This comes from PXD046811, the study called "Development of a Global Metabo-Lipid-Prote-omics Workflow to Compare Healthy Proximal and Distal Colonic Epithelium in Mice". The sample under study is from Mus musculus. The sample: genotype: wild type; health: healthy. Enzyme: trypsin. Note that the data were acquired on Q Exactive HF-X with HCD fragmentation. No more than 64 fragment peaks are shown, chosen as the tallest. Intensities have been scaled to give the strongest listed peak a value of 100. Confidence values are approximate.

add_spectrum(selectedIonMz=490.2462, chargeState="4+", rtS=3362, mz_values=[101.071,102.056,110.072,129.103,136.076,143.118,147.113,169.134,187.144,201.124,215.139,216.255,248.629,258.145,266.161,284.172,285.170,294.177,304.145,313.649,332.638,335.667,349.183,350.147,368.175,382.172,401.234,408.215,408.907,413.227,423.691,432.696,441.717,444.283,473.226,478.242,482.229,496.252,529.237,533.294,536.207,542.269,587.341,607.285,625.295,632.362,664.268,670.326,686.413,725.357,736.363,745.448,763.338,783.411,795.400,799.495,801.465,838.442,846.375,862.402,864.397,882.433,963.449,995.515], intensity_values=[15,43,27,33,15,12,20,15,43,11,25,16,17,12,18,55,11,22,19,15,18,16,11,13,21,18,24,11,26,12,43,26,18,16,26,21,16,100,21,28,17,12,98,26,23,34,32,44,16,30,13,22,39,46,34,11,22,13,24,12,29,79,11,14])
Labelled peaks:
- Q immonium, 101.071
- E immonium, 102.056
- H immonium, 110.072
- y1-H2O, 129.103
- y1, 147.113
- a2, 169.134
- y4(2+), 248.629
- internal ISG, 258.145
- y2-H2O, 266.161
- y2, 284.172
- y5-H2O(2+), 304.145
- internal PDH, 350.147
- b7(2+), 382.172
- y8(2+), 441.717
- b9-H2O(2+), 473.226
- y4-H2O, 478.242
- b9(2+), 482.229
- y4, 496.252
- internal PGHED, 536.207
- y5-H2O, 607.285
- y5, 625.295
- internal PGHEDQ, 664.268
- b7, 763.338
- y7, 795.400
- b8, 862.402
- y8, 882.433
- b9, 963.449
- y9, 995.515
Call: VPGHEDQVTISGLEPDHK
Estimated confidence: 99%
Lower-ranked matches: none in contention
Error: +0.8 ppm
Probably co-isolated: RQQEQLVPTLEK, 3+, precursor 490.28. Ions: b3 413.227, b4 542.269, y5 587.341, b5 670.326, y6 686.413, b6 783.411, y7 799.495